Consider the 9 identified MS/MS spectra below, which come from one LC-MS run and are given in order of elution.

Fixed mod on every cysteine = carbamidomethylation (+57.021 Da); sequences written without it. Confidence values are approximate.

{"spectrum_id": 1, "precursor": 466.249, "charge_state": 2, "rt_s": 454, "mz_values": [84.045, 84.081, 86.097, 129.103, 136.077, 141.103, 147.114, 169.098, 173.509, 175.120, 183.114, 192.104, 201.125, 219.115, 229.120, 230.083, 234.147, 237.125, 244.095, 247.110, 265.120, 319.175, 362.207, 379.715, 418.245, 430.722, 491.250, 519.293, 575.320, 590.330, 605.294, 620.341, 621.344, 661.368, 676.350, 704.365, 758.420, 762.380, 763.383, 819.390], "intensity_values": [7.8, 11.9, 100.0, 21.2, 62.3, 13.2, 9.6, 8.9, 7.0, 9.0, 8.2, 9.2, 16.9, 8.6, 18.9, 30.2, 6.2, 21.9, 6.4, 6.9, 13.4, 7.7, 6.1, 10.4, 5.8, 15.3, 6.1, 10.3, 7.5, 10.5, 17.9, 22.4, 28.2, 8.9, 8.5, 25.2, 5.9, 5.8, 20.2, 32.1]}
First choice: QDLGAAGATK
Posterior probability: 90%
Fragment matches: 86.097: imm(L/I), 129.103: y1-18, 84.081: imm(K-17), 147.114: y1, 84.045: imm(Q-17), 575.320: y7, 244.095: b2

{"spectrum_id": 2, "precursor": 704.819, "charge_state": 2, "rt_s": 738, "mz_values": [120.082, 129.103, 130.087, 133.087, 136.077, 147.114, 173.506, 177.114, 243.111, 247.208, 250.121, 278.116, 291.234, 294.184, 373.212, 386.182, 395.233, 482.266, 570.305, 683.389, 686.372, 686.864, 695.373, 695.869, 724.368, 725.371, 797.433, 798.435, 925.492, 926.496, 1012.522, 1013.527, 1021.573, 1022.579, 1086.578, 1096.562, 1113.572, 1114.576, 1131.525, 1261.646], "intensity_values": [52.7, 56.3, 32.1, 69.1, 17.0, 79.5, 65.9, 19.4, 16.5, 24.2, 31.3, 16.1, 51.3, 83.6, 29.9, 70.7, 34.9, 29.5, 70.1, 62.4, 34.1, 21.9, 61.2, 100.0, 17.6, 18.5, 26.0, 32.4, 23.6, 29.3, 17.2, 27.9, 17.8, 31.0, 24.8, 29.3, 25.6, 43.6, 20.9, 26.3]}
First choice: NYDALDQTDPEK
Posterior probability: 90%
Fragment matches: 147.114: y1, 129.103: y1-18, 130.087: y1-17, 250.121: a2, 373.212: y3, 1131.525: y10, 136.077: imm(Y), 278.116: b2

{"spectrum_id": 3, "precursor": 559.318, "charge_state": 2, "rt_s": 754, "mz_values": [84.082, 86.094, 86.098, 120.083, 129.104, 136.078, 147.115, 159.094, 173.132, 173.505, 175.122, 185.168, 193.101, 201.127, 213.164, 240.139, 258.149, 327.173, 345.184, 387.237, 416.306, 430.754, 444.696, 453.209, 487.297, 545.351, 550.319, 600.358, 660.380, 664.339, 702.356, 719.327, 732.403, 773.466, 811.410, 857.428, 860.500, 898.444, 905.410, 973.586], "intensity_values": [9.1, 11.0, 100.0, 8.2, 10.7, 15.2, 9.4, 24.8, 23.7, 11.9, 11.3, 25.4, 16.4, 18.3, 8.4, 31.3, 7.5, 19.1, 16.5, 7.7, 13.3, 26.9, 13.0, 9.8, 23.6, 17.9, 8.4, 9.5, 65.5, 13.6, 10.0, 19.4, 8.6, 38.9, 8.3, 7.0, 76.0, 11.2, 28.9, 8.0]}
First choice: GSLSIDEIRK
Posterior probability: 99%
Fragment matches: 86.098: imm(L/I), 860.500: y7, 660.380: y5, 773.466: y6, 240.139: b3-18, 430.754: y7(2+), 173.132: internal-SL-28, 487.297: y8(2+), 327.173: b4-18, 201.127: internal-SL, 545.351: y4, 345.184: b4, 416.306: y3, 129.104: y1-18, 147.115: y1, 84.082: imm(K-17), 550.319: precursor-18(2+), 973.586: y8, 387.237: y6(2+), 258.149: b3

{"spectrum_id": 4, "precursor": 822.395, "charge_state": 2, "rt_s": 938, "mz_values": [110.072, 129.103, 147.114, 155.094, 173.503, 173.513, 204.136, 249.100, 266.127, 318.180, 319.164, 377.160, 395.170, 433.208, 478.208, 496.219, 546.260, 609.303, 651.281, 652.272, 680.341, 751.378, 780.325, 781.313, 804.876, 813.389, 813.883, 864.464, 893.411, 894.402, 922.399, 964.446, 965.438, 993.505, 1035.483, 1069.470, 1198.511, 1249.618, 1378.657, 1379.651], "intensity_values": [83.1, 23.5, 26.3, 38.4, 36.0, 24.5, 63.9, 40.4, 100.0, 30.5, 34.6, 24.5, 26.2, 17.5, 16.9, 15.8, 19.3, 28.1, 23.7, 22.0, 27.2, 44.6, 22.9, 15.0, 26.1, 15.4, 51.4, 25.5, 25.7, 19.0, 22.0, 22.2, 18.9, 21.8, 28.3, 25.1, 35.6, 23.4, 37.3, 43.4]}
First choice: HQETLAAIESMDNGK
Posterior probability: 99%
Fragment matches: 266.127: b2, 110.072: imm(H), 204.136: y2, 813.883: precursor-17(2+), 751.378: b7, 1379.651: y13 isotope, 249.100: b2-17, 1378.657: y13, 318.180: y3, 1035.483: y10, 609.303: b5, 680.341: b6, 147.114: y1, 395.170: b3, 893.411: y8, 864.464: b8, 377.160: b3-18, 651.281: y6, 129.103: y1-18, 1249.618: y12, 780.325: y7, 964.446: y9, 993.505: b9, 433.208: y4, 478.208: b4-18, 496.219: b4, 813.389: precursor-18(2+)

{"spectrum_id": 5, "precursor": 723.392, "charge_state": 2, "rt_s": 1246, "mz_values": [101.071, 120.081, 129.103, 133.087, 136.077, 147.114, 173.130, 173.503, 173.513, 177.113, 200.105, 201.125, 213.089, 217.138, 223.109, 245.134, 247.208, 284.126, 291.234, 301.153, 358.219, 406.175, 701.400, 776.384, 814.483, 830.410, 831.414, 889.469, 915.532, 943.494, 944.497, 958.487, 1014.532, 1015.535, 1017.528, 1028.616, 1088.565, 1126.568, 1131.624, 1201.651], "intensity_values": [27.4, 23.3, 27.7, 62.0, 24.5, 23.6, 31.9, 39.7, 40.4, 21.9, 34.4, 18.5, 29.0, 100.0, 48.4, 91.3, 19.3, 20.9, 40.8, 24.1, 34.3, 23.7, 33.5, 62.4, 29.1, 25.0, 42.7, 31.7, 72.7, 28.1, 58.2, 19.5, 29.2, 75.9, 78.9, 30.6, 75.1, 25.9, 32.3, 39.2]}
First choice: MIIAGAIGQEISDK
Posterior probability: 90%
Fragment matches: 217.138: a2, 245.134: b2, 1017.528: y10, 1088.565: y11, 776.384: y7, 1201.651: y12, 200.105: internal-AGA, 358.219: b3, 889.469: y8, 129.103: y1-18, 101.071: imm(Q), 147.114: y1

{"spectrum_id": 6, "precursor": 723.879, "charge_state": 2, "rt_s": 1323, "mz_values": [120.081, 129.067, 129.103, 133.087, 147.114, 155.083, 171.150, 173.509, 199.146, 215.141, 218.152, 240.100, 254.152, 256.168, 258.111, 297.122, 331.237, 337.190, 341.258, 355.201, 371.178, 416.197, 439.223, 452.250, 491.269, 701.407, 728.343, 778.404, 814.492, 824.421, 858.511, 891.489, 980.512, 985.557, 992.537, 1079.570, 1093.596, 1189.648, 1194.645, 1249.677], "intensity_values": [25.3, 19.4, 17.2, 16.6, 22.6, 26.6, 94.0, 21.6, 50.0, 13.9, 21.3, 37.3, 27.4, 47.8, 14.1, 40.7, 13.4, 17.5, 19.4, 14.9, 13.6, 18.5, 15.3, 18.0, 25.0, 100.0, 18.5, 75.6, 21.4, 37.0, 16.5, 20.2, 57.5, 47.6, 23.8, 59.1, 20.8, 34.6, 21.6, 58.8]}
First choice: EQGFGNLPICIAK
Posterior probability: 99%
Fragment matches: 701.407: y6, 985.557: y9, 297.122: b3-18, 240.100: b2-18, 1189.648: y11, 120.081: imm(F), 491.269: y4, 147.114: y1, 814.492: y7, 218.152: y2, 728.343: b7-18, 129.103: y1-18, 258.111: b2, 371.178: internal-PIC, 331.237: y3

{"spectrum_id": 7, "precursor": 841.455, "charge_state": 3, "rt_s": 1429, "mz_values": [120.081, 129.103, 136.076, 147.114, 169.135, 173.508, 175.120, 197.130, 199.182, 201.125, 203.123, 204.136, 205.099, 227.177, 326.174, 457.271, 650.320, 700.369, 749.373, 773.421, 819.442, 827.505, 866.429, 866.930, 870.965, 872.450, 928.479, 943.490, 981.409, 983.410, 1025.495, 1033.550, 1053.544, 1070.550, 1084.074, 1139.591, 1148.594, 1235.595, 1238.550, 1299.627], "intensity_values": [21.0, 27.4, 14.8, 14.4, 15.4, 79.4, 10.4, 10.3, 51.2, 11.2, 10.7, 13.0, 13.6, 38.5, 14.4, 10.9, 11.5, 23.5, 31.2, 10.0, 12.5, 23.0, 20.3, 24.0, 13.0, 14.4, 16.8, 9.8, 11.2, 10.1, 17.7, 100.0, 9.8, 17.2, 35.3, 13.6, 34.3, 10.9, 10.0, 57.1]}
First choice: LLETPIDLSLKPNDAEAEAEVVR
Posterior probability: 90%
Fragment matches: 1033.550: y19(2+), 1299.627: y12, 199.182: a2, 227.177: b2, 1084.074: y20(2+), 1148.594: y21(2+), 928.479: y17(2+), 326.174: internal-PID, 1139.591: y21-18(2+), 870.965: y16(2+), 650.320: y12(2+), 201.125: internal-LS, 457.271: b4, 175.120: y1, 773.421: y7

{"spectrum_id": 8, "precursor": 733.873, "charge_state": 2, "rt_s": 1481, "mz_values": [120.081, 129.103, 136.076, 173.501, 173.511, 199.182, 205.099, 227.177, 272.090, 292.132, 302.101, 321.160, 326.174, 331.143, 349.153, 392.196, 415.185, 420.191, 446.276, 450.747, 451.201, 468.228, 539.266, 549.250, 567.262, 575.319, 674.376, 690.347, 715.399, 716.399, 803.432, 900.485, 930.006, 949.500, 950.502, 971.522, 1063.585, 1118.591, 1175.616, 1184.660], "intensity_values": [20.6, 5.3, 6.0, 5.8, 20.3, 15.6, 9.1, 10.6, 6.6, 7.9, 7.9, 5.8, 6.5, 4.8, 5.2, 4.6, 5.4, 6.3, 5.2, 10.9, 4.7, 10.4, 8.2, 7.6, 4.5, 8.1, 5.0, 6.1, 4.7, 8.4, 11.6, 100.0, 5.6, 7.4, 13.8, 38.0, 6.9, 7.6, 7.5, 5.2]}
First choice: FGSGFAPLDEALSR
Posterior probability: 99%
Fragment matches: 900.485: y8, 971.522: y9, 120.081: imm(F), 803.432: y7, 450.747: y8(2+), 205.099: b2, 539.266: a6, 575.319: y5, 292.132: b3, 549.250: b6-18, 1118.591: y10, 1175.616: y11, 326.174: internal-PLD, 690.347: y6, 321.160: a4, 349.153: b4, 446.276: y4, 331.143: b4-18, 567.262: b6

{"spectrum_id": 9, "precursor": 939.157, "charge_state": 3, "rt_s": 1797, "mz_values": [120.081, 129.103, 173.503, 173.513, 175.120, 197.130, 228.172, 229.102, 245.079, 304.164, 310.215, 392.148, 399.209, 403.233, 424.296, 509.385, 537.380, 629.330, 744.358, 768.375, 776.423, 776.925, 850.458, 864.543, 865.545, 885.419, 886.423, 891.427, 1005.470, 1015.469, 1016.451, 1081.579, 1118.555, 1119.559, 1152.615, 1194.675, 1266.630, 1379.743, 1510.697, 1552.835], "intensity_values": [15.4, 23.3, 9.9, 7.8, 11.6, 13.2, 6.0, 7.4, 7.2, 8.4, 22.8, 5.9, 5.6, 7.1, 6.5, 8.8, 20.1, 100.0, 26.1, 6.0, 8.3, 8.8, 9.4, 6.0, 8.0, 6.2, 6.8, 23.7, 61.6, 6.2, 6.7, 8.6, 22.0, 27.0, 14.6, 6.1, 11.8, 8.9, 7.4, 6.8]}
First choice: KVPVLPMVAGGSGLDEFINFDPEVER
Posterior probability: 90%
Fragment matches: 629.330: y5, 1005.470: y8, 1119.559: y9 isotope, 744.358: y6, 891.427: y7, 310.215: internal-PVL, 1118.555: y9, 537.380: b5, 120.081: imm(F), 197.130: internal-VP, 175.120: y1, 509.385: a5, 304.164: y2, 229.102: internal-PM, 245.079: internal-DE, 403.233: y3, 424.296: b4, 228.172: b2, 864.543: b8, 392.148: internal-DEF, 399.209: internal-PMVA

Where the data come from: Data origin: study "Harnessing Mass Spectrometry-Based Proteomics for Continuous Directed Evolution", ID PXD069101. Source species: Saccharomyces cerevisiae. Recorded for this sample: method: nano C18 LC, Orbitrap Fusion DDA, label-free. The sample was digested using trypsin. Which fragmentation method? HCD.